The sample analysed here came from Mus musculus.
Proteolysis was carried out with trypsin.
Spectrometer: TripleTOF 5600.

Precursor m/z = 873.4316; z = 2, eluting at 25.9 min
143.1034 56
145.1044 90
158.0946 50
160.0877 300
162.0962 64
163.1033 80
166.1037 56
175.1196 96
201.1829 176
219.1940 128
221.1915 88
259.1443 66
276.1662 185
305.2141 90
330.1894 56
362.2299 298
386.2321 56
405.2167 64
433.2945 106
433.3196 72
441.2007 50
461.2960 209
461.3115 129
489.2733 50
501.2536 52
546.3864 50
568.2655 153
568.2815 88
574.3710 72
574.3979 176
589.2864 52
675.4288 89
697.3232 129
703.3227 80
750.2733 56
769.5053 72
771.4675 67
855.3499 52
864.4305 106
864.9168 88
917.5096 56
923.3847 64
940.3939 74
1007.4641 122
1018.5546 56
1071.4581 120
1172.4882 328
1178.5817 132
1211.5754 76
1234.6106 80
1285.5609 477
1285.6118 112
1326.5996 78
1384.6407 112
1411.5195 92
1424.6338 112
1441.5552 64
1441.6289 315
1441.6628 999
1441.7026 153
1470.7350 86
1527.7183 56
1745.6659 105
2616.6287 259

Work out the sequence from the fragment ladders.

Precursor record: m/z 873.4316 | charge 2+ | neutral mass 1744.849 Da.

y-ion series, C-terminus onward, starting at 19.018 (water plus a proton):
y1 175.1196: +156.1018 = R
y2 276.1662: +101.0466 = T
y3 405.2167: +129.0505 = E
y4 568.2655: +163.0488 = Y
y5 697.3232: +129.0577 = E
y7 940.3939: +243.0707 = possibly D + Q, or E + N
y9 1172.4882: +232.0943 = possibly M + T
y10 1285.5609: +113.0727 = L/I
y11 1384.6407: +99.0798 = V
Interval from the last y ion to the full peptide (MH+): 361.22 = G with the terminal +304.21

From the N-terminus, the b series, with one proton (1.007) as its origin:
b1 362.2299: +361.2226 = G with the terminal +304.21
b2 461.2960: +99.0661 = V
b3 574.3979: +113.1019 = L/I
b4 675.4288: +101.0309 = T
b(n) 1178.5817: +503.1529 = a gap, left open

Joining the ladders at b 675.4288 and y 940.3939: 131.04 = M

From these steps alone: (+304.21)-GVLTM(243.0707 Da)EYETR. Any L could be I.

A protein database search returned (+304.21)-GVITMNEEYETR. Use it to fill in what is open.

243.0707: NE, 243.086 by calculation
Whole peptide: calculated 1744.861 Da, measured 1744.849.

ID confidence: very strong
Identified fragments: 1285.5609 [y10+], 1172.4882 [y9+], 362.2299 [b1+], 461.2960 [b2+], 276.1662 [y2+], 574.3979 [b3+], 568.2655 [y4+], 1178.5817 [b8+], 697.3232 [y5+], 1071.4581 [y8+], 1384.6407 [y11+], 864.4305 [parent-H2O++], 175.1196 [y1+], 305.2141 [cleaved tag], 675.4288 [b4+], 864.9168 [parent-NH3++], 1470.7350 [b10+], 940.3939 [y7+], 259.1443 [y2-NH3+], 405.2167 [y3+], 923.3847 [y7-NH3+], 158.0946 [y1-NH3+], 546.3864 [a3+]